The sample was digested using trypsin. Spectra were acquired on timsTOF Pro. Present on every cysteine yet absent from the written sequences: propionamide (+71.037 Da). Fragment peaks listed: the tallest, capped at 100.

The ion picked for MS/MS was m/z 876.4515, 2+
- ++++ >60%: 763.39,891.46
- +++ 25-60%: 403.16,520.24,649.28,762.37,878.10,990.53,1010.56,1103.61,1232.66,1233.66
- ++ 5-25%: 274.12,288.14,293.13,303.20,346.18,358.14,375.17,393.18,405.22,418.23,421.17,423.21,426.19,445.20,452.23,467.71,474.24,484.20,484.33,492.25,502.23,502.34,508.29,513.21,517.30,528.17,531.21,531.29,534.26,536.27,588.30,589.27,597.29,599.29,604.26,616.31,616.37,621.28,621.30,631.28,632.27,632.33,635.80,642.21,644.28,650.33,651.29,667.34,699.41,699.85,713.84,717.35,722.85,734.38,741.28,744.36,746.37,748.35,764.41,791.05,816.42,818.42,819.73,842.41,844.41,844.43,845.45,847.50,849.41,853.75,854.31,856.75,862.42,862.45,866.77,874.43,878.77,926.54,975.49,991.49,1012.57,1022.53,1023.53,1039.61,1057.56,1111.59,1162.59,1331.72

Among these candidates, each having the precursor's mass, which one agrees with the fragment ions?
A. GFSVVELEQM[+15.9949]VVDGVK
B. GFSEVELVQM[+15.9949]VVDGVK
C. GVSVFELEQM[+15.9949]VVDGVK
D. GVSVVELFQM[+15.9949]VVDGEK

Candidate B.

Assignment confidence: 99%
Interpreted peaks: 274.12: b3-H2O | 303.20: y3 | 346.18: M[+15.9949]VV internal | 375.17: VQM[+15.9949] internal | 393.18: a4 | 403.16: b4-H2O | 418.23: y4 | 421.17: b4 | 445.20: SEVE internal | 474.24: VQM[+15.9949]V internal | 502.23: b5-H2O | 517.30: y5 | 520.24: b5 | 616.37: y6 | 631.28: b6-H2O | 649.28: b6 | 744.36: b7-H2O | 746.37: y7-NH3 | 762.37: b7 | 763.39: y7 | 874.43: y8-NH3 | 891.46: y8 | 990.53: y9 | 1039.61: y10-CH4SO | 1103.61: y10 | 1232.66: y11 | 1233.66: y11 M+1 | 1331.72: y12